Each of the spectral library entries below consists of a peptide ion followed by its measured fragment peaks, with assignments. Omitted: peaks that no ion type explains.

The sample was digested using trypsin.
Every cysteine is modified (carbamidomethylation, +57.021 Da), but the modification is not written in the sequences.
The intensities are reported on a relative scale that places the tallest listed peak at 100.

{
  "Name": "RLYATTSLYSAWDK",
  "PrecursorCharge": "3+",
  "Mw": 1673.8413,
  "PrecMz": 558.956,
  "ms2": [[129.10,15.3,"y1-H2O"],[136.08,23.8,"immonium Y"],[262.14,18.5,"y2"],[388.21,9.6,"b7-H2O++"],[433.25,7.7,"b3"],[448.22,17.8,"y3"],[504.30,36.1,"b4"],[519.26,22.1,"y4"],[587.33,21.8,"b5-H2O"],[605.34,22.0,"b5"],[606.29,67.2,"y5"],[688.38,20.1,"b6-H2O"],[706.38,18.6,"b6"],[765.43,13.6,"a7"],[769.35,100.0,"y6"],[775.41,42.1,"b7-H2O"],[793.42,66.4,"b7"],[878.51,20.0,"a8"],[882.44,32.2,"y7"],[888.50,7.7,"b8-H2O"],[906.51,32.5,"b8"],[969.46,21.1,"y8"]]
}
Conf.: confident, 99%